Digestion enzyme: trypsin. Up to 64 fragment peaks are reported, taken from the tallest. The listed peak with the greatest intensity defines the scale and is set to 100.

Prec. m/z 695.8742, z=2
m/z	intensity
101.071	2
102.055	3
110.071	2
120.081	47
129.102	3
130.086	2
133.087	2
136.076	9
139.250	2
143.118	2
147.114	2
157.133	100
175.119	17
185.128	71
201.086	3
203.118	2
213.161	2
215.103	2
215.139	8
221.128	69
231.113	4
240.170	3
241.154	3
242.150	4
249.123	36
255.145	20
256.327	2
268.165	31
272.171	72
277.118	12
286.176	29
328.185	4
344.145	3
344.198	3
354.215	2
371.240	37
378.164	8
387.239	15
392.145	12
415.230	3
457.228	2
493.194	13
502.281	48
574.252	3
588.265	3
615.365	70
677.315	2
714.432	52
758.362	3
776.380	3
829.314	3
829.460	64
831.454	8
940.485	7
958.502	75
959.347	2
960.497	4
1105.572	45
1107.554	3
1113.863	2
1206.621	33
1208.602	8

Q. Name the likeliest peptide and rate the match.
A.
* ALTFEDVLMVPR (very high, 99%)

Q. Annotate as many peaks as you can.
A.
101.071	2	unassigned
102.055	3	Imm-E
110.071	2	unassigned
120.081	47	Imm-F
129.102	3	unassigned
130.086	2	unassigned
133.087	2	unassigned
136.076	9	unassigned
139.250	2	unassigned
143.118	2	unassigned
147.114	2	unassigned
157.133	100	a2
175.119	17	y1
185.128	71	b2
201.086	3	unassigned
203.118	2	unassigned
213.161	2	int. VL
215.103	2	int. DV
215.139	8	int. LT
221.128	69	int. TF-CO
231.113	4	int. TF-H2O
240.170	3	unassigned
241.154	3	unassigned
242.150	4	unassigned
249.123	36	int. TF
255.145	20	y2-NH3
256.327	2	unassigned
268.165	31	b3-H2O
272.171	72	y2
277.118	12	int. FE
286.176	29	b3
328.185	4	int. DVL
344.145	3	int. EDV
344.198	3	int. VLM
354.215	2	y3-NH3
371.240	37	y3
378.164	8	int. TFE
387.239	15	unassigned
392.145	12	int. FED
415.230	3	y7²⁺
457.228	2	int. EDVL
493.194	13	int. TFED
502.281	48	y4
574.252	3	unassigned
588.265	3	unassigned
615.365	70	y5
677.315	2	b6
714.432	52	y6
758.362	3	unassigned
776.380	3	b7
829.314	3	unassigned
829.460	64	y7
831.454	8	unassigned
940.485	7	y8-H2O
958.502	75	y8
959.347	2	unassigned
960.497	4	unassigned
1105.572	45	y9
1107.554	3	unassigned
1113.863	2	unassigned
1206.621	33	y10
1208.602	8	unassigned